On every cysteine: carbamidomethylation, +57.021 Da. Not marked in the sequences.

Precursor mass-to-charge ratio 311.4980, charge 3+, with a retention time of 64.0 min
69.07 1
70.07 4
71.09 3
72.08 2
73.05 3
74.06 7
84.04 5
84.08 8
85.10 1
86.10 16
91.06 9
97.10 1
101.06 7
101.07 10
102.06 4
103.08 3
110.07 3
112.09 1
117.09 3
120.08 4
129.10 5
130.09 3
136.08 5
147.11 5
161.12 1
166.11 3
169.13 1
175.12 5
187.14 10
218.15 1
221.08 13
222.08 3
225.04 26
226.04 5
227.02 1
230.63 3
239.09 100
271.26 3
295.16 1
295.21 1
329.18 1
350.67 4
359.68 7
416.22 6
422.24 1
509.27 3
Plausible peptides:
1. TLEEERR: 99%
Chemical formula: C37H65N13O15 | Matched intensity: 23% | Backbone bonds with an ion: 6 of 6 | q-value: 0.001 | Stretches of unproven order: none
Peak labels: 74.06 a1, 84.04 Imm-E-H2O, 86.10 Imm-L/I, 102.06 Imm-E, 112.09 Imm-R-NH3, 166.11 y2^2+, 175.12 y1, 187.14 a2, 230.63 y3^2+, 295.16 y4^2+, 350.67 y5-H2O^2+, 359.68 y5^2+, 416.22 y6^2+

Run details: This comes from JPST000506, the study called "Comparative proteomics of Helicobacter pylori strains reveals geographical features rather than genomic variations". The peptides come from proteins digested with trypsin.